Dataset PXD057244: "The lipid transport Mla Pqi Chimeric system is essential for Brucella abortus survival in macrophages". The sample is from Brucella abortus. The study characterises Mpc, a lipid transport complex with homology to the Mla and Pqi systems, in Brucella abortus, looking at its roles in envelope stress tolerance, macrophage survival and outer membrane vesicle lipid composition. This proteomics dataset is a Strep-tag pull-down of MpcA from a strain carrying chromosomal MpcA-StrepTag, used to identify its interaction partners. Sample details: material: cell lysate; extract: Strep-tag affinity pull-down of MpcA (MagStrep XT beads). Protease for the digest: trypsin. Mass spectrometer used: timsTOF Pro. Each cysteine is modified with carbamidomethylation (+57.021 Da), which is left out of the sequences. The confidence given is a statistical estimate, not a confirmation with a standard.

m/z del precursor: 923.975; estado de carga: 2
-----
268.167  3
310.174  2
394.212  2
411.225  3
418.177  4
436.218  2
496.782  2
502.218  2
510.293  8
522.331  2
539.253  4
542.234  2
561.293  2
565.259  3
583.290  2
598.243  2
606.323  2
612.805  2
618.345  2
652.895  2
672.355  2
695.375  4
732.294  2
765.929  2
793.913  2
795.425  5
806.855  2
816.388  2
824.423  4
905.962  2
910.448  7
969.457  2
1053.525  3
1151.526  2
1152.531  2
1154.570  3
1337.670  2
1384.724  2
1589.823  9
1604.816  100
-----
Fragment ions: y2 +YK = 310.174, y4 +IV = 522.331, y7 +GTD = 795.425, y8 +D = 910.448, y12 = 1337.670, y15 +PAV = 1604.816, b4 = 411.225, b5 +V = 510.293, b7 +NA = 695.375, b8 +E = 824.423, y15-H2O^2 = 793.913, b6-H2O = 606.323, int(PAV) = 268.167
Leading candidate: EIPAVNAEIDGTDIVYK
Assignment confidence: confident
Backbone bonds with an ion: 9 of 16
Protein: Dihydrolipoyllysine-residue succinyltransferase component of 2-oxoglutarate dehydrogenase complex (sucB, Q57AX6)
Protein positions: 251-267
Protein's organism: Brucella abortus